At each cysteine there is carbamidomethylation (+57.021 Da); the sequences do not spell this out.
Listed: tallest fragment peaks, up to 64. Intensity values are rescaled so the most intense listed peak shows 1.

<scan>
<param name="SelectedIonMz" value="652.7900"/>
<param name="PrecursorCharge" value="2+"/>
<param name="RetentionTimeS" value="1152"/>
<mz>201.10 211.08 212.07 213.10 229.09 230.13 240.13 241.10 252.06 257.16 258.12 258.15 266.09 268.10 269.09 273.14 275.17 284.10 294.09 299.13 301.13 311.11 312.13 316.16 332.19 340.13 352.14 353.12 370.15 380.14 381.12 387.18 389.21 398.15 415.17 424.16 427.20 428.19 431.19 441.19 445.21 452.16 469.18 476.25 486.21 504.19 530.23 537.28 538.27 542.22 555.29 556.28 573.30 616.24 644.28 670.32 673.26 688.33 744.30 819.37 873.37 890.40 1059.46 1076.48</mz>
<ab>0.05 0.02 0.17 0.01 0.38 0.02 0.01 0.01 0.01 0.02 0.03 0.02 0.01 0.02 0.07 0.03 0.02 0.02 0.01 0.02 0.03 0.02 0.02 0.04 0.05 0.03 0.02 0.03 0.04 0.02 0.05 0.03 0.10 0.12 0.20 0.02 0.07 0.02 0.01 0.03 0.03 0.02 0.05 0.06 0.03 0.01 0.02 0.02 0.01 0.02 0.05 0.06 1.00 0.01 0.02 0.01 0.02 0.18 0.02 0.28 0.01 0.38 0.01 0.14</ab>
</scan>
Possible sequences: {"NNWAMDPSGGQK": "confident"}
Modifications: none
Chemical formula: C54H81N17O19S
Theoretical neutral mass: 1303.5615 Da
Precursor error: +3.0 ppm
Share of listed intensity explained: 84%
Neutral mass: 1303.565 Da
What each peak is: [(573.30, "y6+"), (229.09, "b2+"), (890.40, "y9+"), (819.37, "y8+"), (415.17, "b3+"), (688.33, "y7+"), (212.07, "b2-NH3+"), (1076.48, "y10+"), (398.15, "b3-NH3+"), (389.21, "y4+"), (427.20, "int(PSGGQ)"), (476.25, "y5+"), (556.28, "y6-NH3+"), (469.18, "b4-NH3+"), (555.29, "y6-H2O+"), (201.10, "a2+"), (332.19, "y3+"), (486.21, "b4+"), (258.12, "int(WA)"), (273.14, "int(NW-CO)"), (301.13, "int(NW)"), (387.18, "a3+"), (230.13, "int(WA-CO)"), (258.15, "y2-NH3+"), (530.23, "y10-NH3++"), (211.08, "b2-H2O+"), (257.16, "y2-H2O+"), (275.17, "y2+"), (644.28, "p-NH3++"), (299.13, "int(PSGG)"), (670.32, "y7-H2O+"), (873.37, "y9-NH3+"), (1059.46, "y10-NH3+"), (504.19, "int(WAMD)")]

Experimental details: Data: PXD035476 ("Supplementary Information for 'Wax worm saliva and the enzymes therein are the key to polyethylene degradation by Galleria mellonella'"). Source species: Galleria mellonella. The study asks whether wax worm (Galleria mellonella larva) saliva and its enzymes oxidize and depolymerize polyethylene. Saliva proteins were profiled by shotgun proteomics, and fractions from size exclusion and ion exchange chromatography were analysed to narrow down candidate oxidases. The sample: material: saliva; time: larva; medium: beeswax. The sample was digested using trypsin. Analysis was carried out on Q Exactive HF.